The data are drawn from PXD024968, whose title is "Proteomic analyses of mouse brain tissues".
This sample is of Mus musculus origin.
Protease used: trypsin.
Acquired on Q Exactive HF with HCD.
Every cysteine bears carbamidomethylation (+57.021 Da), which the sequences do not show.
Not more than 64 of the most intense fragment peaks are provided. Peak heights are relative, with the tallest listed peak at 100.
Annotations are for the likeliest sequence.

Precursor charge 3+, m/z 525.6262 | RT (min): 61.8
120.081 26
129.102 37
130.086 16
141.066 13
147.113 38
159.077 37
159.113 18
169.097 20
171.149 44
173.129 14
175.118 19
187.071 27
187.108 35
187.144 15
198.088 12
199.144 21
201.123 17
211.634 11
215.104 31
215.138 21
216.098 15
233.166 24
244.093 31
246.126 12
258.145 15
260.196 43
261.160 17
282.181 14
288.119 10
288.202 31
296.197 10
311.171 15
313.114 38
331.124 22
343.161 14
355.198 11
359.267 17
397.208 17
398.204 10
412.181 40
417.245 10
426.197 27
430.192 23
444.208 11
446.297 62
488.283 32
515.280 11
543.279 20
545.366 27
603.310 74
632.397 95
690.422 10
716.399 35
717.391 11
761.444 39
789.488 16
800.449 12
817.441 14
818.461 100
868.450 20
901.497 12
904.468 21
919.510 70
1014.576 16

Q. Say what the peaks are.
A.
- 818.46: y8
- 632.40: y6
- 919.51: y9
- 446.30: y4
- 260.20: y2
- 412.18: b4-H2O
- 761.44: y7
- 313.11: DQS-H2O internal
- 147.11: y1
- 129.10: y1-H2O
- 159.08: TG internal
- 187.11: a2
- 244.09: DQ internal
- 215.10: b2
- 545.37: y5
- 187.07: GE internal
- 430.19: b4
- 331.12: DQS internal
- 215.14: y4-NH3++
- 543.28: b5
- 201.12: SI internal
- 359.27: y3
- 1014.58: y10-H2O
- 130.09: y1-NH3
- 216.10: QS internal
- 343.16: b3
- 173.13: SI-CO internal
- 141.07: TG-H2O internal
- 800.45: y8-H2O
- 198.09: QS-H2O internal
- 901.50: y9-H2O
- 515.28: a5
- 444.21: DQSI internal
- 288.12: TGE internal

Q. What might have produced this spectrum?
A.
1. VDQSILTGESVSVIK - 0.99
Probable second peptide in the scan: VVESMQSTLDAEIR, charge 3, m/z 526.60; its peaks: y1 175.12, b2 199.14, y2 288.20, y3 417.25, y4 488.28, y5 603.31, y6 716.40, y7 817.44, y8 904.47